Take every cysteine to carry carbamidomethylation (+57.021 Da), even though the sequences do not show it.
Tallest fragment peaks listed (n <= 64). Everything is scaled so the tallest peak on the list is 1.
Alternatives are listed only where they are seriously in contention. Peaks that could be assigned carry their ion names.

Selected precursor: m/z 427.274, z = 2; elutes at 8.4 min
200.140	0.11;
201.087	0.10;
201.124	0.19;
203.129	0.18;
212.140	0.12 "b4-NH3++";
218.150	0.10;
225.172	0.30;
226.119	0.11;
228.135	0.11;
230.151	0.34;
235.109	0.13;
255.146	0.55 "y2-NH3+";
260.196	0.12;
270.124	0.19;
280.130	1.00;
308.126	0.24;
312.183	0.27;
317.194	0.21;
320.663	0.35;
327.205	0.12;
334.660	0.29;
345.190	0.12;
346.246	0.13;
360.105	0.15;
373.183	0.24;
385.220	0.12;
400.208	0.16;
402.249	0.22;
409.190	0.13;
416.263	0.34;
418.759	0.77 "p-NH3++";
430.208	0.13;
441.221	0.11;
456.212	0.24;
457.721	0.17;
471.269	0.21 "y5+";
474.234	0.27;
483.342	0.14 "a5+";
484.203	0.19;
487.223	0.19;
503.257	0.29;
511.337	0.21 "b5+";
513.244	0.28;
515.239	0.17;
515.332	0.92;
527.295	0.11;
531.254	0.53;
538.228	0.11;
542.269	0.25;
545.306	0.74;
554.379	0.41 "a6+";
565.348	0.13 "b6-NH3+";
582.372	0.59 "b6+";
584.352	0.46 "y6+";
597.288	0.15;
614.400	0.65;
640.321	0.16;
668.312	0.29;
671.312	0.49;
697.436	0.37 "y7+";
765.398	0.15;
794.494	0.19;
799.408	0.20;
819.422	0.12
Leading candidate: RILGAAPR
Confidence: near certain, 99%
Modifications: none; Molecular formula: C37H68N14O9; Monoisotopic mass: 852.5294 Da; Matched intensity: 23%; Source protein: Arylphorin-like (LOC113516215, A0ABM3N0F0); Protein positions: 397-404
Probably co-isolated: AFGTTPVDDKETEHR (4+), giving y3+ = 441.221, y4+ = 542.269, y5+ = 671.312, y6+ = 799.408

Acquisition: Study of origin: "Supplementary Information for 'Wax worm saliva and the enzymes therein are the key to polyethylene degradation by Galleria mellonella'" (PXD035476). Sample species: Galleria mellonella. Sample details: material: saliva; time: larva; medium: beeswax. The protein sample was treated with trypsin for digestion. Spectrometer: Q Exactive HF.